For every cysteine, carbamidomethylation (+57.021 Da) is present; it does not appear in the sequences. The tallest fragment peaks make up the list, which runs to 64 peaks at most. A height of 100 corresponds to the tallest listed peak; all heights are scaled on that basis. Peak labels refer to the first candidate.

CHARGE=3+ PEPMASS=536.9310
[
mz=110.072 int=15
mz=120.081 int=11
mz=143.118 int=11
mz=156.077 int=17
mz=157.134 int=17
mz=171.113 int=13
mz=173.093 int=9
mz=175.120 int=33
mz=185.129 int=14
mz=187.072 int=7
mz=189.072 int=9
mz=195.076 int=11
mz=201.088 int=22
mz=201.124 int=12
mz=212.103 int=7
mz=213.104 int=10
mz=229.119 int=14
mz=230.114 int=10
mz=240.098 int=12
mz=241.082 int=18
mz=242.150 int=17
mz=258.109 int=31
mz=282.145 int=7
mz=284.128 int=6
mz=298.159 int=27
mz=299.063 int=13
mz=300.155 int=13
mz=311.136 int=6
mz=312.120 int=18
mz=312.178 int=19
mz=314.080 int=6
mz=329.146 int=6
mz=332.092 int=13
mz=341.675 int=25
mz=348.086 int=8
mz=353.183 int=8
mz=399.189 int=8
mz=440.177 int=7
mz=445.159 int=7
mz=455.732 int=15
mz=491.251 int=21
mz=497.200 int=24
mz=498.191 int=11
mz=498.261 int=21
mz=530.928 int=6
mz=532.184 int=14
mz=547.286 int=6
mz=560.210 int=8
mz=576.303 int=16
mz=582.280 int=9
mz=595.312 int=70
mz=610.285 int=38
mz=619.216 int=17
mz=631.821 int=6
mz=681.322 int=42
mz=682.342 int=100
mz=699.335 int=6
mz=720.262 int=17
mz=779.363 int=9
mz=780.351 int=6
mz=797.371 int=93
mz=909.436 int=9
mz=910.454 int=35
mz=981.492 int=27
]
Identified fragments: 110.072 is Imm-H, 143.118 is int(GL-CO), 157.134 is int(LA-CO), 171.113 is int(GL), 173.093 is int(EA-CO), 175.120 is y(1), 185.129 is int(LA), 187.072 is int(EG), 201.088 is int(EA), 201.124 is int(LD-CO), 229.119 is int(LD), 230.114 is a(2), 240.098 is b(2)-H2O, 241.082 is b(2)-NH3, 242.150 is int(GLA), 258.109 is b(2), 282.145 is int(EGL-H2O), 298.159 is y(4)²⁺, 300.155 is int(EGL), 311.136 is b(3)-H2O, 312.120 is b(3)-NH3, 312.178 is y(2), 329.146 is b(3), 341.675 is y(5)²⁺, 399.189 is y(6)²⁺, 440.177 is b(4)-H2O, 455.732 is y(7)²⁺, 491.251 is y(8)²⁺, 497.200 is b(5)-H2O, 498.261 is y(3), 530.928 is precursor-H2O³⁺, 576.303 is y(10)²⁺, 595.312 is y(4), 610.285 is b(6)-H2O, 631.821 is y(11)-H2O²⁺, 681.322 is b(7)-H2O, 682.342 is y(5), 699.335 is b(7), 779.363 is y(6)-H2O, 780.351 is y(6)-NH3, 797.371 is y(6), 909.436 is b(9)-H2O, 910.454 is y(7), 981.492 is y(8)
Shortlist:
1) QEAEGLALDSPWHR [99%]
Chemical formula: C70H105N21O23 | From protein: Zinc finger protein 444 (ZNF444, Q8N0Y2) | Organism: Homo sapiens | Observed mass: 1607.771 Da

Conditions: Sample from Homo sapiens. Peptides were produced with trypsin as the protease. Precursors were fragmented using HCD.